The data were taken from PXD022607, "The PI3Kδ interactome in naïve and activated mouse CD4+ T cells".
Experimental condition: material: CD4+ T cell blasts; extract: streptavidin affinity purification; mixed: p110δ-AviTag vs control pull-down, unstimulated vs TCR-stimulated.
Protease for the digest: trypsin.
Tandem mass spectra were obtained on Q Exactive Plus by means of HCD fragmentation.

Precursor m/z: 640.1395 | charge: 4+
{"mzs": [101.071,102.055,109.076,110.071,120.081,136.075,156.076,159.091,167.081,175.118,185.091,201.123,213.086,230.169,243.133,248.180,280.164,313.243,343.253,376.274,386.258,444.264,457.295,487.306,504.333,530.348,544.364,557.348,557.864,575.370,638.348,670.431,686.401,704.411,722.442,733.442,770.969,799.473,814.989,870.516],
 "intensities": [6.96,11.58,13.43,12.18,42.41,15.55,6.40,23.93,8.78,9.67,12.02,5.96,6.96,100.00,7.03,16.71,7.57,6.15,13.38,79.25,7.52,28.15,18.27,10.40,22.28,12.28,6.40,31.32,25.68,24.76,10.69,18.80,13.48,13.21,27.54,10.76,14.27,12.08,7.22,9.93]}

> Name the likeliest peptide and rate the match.
(+229.16)-VDIIETSVK(+229.16)PSILEAQK(+229.16) (0.99)

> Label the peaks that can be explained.
376.274 = y1, 504.333 = y2, 575.370 = y3, 704.411 = y4, 444.264 = b2, 557.348 = b3, 670.431 = b4, 799.473 = b5, 722.442 = b9^2+, 770.969 = b10^2+, 487.306 = y2-NH3, 686.401 = y4-H2O, 167.081 = int(PS-H2O), 185.091 = int(PS), 201.123 = int(SI), 243.133 = int(IE), 544.364 = int(SVK(+229.16)), 101.071 = Imm-Q, 102.055 = Imm-E, 230.169 = cleaved tag

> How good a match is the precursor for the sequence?
theoretical_mz=640.1409; error=-2.3 ppm.

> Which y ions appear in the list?
y1, y2, y3 and y4.

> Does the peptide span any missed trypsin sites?
The peptide contains none.